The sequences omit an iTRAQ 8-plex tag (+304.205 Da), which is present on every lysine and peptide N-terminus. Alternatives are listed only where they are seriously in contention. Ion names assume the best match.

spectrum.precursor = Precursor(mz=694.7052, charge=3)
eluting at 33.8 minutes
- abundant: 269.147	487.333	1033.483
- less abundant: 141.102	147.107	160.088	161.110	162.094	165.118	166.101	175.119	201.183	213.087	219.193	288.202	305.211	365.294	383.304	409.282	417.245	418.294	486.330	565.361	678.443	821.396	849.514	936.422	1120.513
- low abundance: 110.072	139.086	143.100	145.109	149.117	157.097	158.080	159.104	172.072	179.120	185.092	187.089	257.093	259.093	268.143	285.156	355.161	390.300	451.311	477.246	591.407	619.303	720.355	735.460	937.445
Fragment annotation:
175.12  y1
285.16  internal IGN
288.20  y2
305.21  whole tag
390.30  a1
417.25  y3
418.29  b1
565.36  b2
619.30  y5
678.44  b3
720.36  y6
735.46  b4
821.40  y7
849.51  b5
936.42  y8
1033.48  y9
1120.51  y10
Proposed sequence: IFIGNLSPDTTSDELR [very high]
Modifications: only the fixed ones | Calculated monoisotopic mass: 2081.0948 Da | Precursor error: -0.5 ppm | Intensity explained: 34% | Bonds covered: 14 of 15 | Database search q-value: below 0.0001 | Protein's organism: Acanthochromis polyacanthus | Precursor neutral mass: 2081.094 Da

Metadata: Sample source (organism): Acanthochromis polyacanthus. Conditions of this sample: material: whole brain; time: juvenile, 5 weeks old; extract: protein, tryptic peptides, SCX fractionated; mixed channels: control and elevated CO2 (short-term, long-term, inter-generational) for sensitive and tolerant parental phenotypes. Peptides were produced with trypsin as the protease. Measurements were performed with Q Exactive HF as the instrument.